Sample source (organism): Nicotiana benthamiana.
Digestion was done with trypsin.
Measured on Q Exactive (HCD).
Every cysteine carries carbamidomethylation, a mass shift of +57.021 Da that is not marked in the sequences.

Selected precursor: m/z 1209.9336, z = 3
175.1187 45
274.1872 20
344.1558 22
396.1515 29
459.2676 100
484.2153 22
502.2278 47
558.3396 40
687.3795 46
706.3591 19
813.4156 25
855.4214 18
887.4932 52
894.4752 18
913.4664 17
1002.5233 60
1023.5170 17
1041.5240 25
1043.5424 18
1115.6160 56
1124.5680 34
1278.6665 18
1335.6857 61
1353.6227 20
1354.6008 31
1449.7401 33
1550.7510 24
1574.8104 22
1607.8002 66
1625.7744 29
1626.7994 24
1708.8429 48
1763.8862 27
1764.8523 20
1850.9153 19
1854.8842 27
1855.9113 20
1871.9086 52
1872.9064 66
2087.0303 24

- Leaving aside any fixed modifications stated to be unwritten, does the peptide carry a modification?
  Negative.

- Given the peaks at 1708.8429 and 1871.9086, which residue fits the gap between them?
  The separation is 163.0657, consistent with tyrosine (Y) at residue mass 163.0633.

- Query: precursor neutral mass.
  The expression (m/z − 1.00728) × 3 evaluates to 3626.779 Da.

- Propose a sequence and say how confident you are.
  {"QSQSAPLTVEEQIMTIYTGTNGYLDSLEVGQVR": 0.99}

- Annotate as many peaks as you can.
  y1 175.1187
y2 274.1872
b3 344.1558
y4 459.2676
b5-H2O 484.2153
b5 502.2278
y5 558.3396
y6 687.3795
b8 813.4156
y8 887.4932
b9-H2O 894.4752
y9 1002.5233
b10-H2O 1023.5170
b10 1041.5240
y19^2 1043.5424
y10 1115.6160
y11 1278.6665
y12 1335.6857
y13 1449.7401
y15 1607.8002
b15-H2O 1625.7744
y16 1708.8429
y17-NH3 1854.8842
y17 1871.9086
y17 M+1 1872.9064

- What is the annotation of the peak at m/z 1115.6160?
  m/z 1115.6160 = y10; the last 10 residues (LDSLEVGQVR), charge 1+.

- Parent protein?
  ATP synthase subunit alpha, chloroplastic (atpA, Q3C1H4, Nicotiana sylvestris), residues 423 to 455; it is shared, with other genes numbering 1.

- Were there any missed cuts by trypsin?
  No.

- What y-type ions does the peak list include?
  y1, y2, y4, y5, y6, y8, y9, y10, y11, y12, y13, y15, y16, y17 and y19.